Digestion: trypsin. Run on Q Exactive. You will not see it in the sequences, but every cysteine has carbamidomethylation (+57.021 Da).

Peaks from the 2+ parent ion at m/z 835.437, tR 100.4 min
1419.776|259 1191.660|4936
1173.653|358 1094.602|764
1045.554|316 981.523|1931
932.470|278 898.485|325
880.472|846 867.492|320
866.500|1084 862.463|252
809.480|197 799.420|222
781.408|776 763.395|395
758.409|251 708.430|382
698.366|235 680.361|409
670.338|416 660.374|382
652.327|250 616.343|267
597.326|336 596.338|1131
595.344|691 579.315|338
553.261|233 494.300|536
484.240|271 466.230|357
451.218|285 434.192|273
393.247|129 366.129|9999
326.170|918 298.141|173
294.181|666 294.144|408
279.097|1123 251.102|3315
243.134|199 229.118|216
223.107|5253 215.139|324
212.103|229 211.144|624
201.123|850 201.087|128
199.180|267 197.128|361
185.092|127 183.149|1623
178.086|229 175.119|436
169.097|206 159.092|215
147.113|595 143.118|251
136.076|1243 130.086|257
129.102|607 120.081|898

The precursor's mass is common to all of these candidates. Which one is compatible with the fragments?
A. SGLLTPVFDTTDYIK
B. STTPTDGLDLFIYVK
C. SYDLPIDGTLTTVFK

Answer: C, SYDLPIDGTLTTVFK.

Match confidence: 0.99
Peaks accounted for: 120.081 immonium F, 129.102 y1-H2O, 130.086 y1-NH3, 136.076 immonium Y, 147.113 y1, 183.149 internal LP-CO, 197.128 internal TL-H2O, 201.123 internal TV, 211.144 internal LP, 215.139 internal TL, 223.107 a2, 229.118 internal DL, 251.102 b2, 279.097 internal YD, 294.181 y2, 326.170 internal DLP, 366.129 b3, 393.247 y3, 484.240 internal PIDGT, 494.300 y4, 595.344 y5, 596.338 y11 2+, 597.326 internal PIDGTL, 708.430 y6, 809.480 y7, 866.500 y8, 981.523 y9, 1094.602 y10, 1173.653 y11-H2O, 1191.660 y11, 1419.776 y13